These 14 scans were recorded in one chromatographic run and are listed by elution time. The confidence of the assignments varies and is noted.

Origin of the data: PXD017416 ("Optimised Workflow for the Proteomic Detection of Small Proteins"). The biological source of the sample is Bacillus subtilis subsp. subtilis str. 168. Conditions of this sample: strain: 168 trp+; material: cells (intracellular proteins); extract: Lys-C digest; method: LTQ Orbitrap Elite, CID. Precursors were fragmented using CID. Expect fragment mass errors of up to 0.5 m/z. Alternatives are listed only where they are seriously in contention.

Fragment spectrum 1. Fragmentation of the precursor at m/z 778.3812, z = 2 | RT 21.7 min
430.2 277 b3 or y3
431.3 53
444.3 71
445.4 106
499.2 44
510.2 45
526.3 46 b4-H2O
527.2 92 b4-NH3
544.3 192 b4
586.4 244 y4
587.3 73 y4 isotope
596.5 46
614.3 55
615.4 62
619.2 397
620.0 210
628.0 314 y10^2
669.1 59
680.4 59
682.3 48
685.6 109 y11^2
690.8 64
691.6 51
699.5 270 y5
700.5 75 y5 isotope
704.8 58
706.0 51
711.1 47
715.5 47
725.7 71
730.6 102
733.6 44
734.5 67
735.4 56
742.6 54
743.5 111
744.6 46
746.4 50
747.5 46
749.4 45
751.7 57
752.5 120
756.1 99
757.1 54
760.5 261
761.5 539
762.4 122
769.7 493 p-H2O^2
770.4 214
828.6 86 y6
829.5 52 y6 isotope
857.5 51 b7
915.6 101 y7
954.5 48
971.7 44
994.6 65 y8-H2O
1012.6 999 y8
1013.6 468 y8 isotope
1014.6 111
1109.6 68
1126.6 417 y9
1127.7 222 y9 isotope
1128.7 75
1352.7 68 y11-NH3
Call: WDQNPSELRPE(+57.02)K, likely

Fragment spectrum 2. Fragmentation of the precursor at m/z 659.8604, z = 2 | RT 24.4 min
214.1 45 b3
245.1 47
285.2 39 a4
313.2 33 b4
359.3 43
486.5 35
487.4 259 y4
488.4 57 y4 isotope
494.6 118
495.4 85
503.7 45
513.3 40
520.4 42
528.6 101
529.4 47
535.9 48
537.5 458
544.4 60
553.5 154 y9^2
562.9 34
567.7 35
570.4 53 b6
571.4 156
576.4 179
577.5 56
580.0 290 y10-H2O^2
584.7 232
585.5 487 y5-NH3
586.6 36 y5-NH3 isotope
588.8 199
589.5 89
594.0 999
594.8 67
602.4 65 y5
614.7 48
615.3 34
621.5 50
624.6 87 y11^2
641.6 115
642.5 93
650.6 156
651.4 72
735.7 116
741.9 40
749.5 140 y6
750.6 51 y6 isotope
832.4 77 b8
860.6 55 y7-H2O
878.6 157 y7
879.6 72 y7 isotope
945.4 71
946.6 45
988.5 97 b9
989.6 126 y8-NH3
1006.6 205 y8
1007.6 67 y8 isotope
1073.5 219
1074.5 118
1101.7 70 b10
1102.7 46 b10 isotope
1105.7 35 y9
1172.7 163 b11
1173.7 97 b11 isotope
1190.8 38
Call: AAAVQEFDRLAK, confident

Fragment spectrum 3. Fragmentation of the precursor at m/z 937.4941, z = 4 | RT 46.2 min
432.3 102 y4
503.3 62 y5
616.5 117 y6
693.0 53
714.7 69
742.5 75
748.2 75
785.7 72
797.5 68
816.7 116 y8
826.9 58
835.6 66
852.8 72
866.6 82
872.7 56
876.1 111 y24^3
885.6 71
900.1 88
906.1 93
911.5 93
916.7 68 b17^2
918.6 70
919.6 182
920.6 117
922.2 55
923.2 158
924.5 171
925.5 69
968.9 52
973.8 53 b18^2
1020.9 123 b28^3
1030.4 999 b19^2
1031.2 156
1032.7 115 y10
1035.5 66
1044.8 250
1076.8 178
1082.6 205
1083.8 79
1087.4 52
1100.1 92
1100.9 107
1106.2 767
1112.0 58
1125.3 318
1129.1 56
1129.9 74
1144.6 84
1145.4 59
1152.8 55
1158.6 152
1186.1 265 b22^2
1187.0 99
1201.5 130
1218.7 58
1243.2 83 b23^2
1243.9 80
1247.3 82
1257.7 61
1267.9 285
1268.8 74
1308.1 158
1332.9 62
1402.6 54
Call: LAVQSTDHPTALVLTRQNLPTIDQTSEEALAGVEK isolated at M+1, possible; or LAVQ(+0.98)STDHPTALVLTRQNLPTIDQTSEEALAGVEK, unlikely; or LAVQSTDHPTALVLTRQN(+0.98)LPTIDQTSEEALAGVEK, unlikely; or LAVQSTDHPTALVLTRQ(+0.98)NLPTIDQTSEEALAGVEK, unlikely

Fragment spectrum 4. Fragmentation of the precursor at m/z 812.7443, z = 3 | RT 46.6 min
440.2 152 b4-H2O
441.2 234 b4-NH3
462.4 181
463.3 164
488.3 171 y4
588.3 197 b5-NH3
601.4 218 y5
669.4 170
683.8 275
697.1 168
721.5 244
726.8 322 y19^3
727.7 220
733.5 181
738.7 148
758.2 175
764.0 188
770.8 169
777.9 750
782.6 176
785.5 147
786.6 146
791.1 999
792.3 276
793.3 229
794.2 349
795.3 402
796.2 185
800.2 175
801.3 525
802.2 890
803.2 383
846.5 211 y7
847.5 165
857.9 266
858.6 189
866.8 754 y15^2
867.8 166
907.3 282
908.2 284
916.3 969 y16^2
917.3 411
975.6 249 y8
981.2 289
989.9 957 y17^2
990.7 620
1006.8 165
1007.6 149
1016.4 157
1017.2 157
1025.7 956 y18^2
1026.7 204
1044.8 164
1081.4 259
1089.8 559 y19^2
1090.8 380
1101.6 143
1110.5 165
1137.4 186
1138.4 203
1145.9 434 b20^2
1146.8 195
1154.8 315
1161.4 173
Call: EEQAFVEGR(+0.98)VTTLENMIRNAK, unlikely; or EEQAFVEGRVTTLEN(+0.98)MIRNAK, unlikely; or EEQAFVEGRVTTLENMIRN(+0.98)AK, unlikely
Positional isomers that this scan does not fully resolve.

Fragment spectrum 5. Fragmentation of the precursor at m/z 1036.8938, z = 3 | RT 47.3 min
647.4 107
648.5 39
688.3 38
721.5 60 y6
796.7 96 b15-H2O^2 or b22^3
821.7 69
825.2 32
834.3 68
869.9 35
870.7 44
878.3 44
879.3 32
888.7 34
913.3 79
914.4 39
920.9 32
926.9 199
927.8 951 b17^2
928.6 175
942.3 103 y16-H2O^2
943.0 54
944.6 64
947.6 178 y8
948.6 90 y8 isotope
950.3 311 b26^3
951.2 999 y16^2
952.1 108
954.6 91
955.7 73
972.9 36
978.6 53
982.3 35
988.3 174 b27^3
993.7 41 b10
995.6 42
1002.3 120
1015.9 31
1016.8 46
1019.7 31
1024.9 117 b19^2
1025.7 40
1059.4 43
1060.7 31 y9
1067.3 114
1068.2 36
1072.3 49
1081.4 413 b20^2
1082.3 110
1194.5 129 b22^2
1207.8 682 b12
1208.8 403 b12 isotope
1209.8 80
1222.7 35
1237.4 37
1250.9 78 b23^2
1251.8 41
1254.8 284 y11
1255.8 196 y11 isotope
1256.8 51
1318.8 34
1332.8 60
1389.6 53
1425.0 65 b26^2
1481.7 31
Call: GRVSQVLGPVVDVRFEDGHLPEIYNAIK isolated at M+1, likely; or GRVSQ(+0.98)VLGPVVDVRFEDGHLPEIYNAIK, unlikely
Either deamidation, or the instrument picked a heavier isotope.

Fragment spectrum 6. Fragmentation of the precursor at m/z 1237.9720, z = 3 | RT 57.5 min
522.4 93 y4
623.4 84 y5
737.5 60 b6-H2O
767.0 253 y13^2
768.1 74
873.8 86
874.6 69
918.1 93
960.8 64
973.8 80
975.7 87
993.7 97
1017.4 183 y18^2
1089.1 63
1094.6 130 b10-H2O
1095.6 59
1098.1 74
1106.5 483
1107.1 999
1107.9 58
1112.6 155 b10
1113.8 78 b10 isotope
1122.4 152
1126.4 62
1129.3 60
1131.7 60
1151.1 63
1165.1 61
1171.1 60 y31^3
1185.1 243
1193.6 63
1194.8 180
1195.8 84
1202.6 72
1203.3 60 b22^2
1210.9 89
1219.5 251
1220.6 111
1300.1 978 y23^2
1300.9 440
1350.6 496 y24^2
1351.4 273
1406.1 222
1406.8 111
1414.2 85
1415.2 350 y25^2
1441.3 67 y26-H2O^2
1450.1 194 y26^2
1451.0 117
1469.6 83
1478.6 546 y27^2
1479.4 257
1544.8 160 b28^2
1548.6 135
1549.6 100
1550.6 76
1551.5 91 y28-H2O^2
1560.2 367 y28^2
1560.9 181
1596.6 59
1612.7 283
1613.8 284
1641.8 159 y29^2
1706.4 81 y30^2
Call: VTVEYYGAQTPLNQLSSIN(+0.98)VPEARMLVITPYDK isolated at M+1, probable

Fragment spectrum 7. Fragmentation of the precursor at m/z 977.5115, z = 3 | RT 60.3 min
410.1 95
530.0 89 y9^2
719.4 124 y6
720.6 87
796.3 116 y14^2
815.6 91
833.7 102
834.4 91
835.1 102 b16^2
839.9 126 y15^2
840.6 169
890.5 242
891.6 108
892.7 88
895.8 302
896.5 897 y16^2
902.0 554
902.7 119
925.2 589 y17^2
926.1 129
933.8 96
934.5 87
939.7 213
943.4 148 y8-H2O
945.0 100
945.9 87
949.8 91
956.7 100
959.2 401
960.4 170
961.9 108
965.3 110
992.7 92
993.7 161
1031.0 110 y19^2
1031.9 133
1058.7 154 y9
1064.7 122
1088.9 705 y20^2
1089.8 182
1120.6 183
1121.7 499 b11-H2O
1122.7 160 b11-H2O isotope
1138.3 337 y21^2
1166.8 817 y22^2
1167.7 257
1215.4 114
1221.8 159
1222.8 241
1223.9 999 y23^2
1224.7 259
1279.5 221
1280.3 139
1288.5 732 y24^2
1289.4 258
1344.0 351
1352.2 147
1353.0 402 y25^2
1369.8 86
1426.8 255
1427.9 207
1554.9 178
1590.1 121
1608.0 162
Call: LLQEN(+0.98)GVDVIGISEVTGFPEIMDGRLK, unlikely

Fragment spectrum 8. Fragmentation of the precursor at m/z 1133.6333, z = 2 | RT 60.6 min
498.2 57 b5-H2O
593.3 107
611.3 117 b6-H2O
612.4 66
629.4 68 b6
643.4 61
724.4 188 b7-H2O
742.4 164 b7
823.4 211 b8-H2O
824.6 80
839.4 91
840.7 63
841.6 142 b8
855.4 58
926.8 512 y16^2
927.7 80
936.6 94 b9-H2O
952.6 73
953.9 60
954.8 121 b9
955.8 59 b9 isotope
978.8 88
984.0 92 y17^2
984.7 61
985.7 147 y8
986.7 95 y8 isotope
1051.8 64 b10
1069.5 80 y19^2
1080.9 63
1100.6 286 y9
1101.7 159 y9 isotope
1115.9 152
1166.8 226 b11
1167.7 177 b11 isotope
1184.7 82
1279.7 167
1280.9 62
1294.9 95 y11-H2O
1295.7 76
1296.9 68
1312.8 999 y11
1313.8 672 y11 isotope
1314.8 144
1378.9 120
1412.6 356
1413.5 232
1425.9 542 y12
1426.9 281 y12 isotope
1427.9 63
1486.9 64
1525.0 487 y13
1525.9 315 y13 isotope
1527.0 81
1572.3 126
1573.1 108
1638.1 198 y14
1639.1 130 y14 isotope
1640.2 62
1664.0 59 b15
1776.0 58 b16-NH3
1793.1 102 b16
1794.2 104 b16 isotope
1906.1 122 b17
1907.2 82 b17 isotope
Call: EAVDTLIVIPN(+0.98)DRILEIVDK, probable

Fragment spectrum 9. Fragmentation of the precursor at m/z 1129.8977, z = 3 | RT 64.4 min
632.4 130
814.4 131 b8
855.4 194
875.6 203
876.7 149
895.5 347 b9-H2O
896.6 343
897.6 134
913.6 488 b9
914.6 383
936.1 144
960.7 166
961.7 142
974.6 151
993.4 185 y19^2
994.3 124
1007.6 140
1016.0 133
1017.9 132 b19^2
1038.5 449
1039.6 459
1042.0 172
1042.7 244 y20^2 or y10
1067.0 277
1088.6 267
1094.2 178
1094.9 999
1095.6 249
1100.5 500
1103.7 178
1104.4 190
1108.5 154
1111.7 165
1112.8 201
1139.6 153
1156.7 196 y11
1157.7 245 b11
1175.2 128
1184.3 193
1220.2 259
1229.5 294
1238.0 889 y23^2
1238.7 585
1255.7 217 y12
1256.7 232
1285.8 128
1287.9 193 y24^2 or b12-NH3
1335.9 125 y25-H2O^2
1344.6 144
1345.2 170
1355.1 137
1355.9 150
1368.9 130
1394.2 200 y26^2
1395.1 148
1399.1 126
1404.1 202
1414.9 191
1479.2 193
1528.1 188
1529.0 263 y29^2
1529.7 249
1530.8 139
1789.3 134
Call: TETGLVVNVPFFVN(+0.98)EGDTLVVNTSDGSYVSRA, possible; or TETGLVVNVPFFVNEGDTLVVN(+0.98)TSDGSYVSRA, unlikely; or TETGLVVNVPFFVNEGDTLVVNTSDGSYVSRA isolated at M+1, unlikely

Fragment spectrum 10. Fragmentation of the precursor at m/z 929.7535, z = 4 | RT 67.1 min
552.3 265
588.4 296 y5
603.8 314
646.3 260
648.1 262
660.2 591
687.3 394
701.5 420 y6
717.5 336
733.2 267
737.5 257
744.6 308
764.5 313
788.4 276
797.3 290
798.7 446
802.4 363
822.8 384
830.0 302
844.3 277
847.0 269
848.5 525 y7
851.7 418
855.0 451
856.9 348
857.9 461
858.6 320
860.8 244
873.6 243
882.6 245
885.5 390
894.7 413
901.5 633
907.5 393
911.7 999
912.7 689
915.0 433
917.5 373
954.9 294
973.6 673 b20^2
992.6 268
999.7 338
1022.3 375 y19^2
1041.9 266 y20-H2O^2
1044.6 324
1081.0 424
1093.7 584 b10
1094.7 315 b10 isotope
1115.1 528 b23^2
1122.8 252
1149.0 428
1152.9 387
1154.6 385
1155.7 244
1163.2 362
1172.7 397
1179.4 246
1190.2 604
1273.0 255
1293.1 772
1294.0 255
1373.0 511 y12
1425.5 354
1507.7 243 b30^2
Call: LEELGVHAIMPGASPIGSGQ(+0.98)GILNPLNLSFIIEQAK isolated at M+1, likely; or LEELGVHAIMPGASPIGSGQGILN(+0.98)PLNLSFIIEQAK isolated at M+1, unlikely

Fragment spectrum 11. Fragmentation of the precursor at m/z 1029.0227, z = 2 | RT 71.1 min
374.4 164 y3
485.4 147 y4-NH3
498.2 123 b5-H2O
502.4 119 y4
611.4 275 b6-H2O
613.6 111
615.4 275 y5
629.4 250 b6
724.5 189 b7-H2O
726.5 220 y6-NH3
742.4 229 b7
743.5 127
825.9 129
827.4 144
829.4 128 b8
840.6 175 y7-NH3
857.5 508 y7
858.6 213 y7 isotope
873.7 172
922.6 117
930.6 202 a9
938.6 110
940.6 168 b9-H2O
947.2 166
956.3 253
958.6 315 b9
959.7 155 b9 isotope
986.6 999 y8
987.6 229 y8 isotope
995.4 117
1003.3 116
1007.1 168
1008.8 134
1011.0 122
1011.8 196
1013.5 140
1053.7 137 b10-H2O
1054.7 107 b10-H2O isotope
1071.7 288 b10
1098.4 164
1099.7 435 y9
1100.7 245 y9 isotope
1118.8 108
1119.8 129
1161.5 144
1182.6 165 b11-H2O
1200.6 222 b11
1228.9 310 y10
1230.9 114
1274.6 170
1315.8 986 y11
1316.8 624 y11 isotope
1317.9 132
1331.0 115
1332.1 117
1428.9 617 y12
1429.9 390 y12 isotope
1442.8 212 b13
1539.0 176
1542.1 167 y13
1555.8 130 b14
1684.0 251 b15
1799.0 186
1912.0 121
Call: EGAEQ(+0.98)IISEIQ(+0.98)NQLQNLK, probable

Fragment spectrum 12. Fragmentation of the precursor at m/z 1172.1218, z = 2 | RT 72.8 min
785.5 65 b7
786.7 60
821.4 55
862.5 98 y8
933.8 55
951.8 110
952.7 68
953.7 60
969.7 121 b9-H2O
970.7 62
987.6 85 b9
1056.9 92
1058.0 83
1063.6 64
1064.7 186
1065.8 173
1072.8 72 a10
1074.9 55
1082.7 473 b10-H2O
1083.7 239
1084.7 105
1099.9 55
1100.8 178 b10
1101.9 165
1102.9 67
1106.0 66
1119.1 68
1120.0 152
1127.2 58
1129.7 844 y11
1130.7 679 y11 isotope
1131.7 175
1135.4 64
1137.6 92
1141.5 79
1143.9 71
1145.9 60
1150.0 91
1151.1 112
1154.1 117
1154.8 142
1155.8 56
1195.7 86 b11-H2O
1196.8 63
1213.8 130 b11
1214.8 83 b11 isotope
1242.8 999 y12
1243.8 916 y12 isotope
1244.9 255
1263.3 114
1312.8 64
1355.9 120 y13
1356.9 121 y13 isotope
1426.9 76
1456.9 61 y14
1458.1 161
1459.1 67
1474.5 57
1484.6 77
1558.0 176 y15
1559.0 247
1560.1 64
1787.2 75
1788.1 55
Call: IDQSLDITTILPAVQ(+0.98)EAIESGK isolated at M+1, likely

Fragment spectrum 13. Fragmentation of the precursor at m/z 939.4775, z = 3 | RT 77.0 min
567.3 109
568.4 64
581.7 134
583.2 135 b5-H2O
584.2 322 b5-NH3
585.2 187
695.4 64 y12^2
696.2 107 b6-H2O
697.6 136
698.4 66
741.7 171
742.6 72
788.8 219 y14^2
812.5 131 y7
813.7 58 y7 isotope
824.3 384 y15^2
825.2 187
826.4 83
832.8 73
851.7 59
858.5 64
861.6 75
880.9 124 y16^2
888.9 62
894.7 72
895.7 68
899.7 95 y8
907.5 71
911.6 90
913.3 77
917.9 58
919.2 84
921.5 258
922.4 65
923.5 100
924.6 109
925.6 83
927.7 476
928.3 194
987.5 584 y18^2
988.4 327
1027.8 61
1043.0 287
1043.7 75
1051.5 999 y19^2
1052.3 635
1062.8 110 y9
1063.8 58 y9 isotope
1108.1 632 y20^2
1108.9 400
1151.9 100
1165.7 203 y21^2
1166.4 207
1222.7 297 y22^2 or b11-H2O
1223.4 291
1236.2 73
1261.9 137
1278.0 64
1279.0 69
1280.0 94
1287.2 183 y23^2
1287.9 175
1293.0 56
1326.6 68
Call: QNENDIQ(+0.98)VNIAGEIDVYSAPVLREK isolated at M+1, probable

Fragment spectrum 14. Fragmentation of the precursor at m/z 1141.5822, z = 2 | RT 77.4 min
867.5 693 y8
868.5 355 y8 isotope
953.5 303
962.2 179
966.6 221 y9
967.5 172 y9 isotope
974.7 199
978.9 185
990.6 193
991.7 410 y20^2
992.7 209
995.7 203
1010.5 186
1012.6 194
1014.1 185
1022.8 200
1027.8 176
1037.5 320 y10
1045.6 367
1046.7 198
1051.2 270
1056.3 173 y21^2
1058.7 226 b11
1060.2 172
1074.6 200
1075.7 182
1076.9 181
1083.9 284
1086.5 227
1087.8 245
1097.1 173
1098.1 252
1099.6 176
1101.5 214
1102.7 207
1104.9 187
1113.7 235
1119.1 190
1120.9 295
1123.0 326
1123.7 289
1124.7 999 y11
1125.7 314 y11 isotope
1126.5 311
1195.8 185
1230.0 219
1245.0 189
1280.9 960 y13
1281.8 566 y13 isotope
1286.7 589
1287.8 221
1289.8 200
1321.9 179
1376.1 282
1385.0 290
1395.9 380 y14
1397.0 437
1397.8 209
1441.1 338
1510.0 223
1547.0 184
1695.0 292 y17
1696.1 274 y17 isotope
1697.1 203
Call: AVETSVGELDGVSAVHVNLEAGK isolated at M+1, likely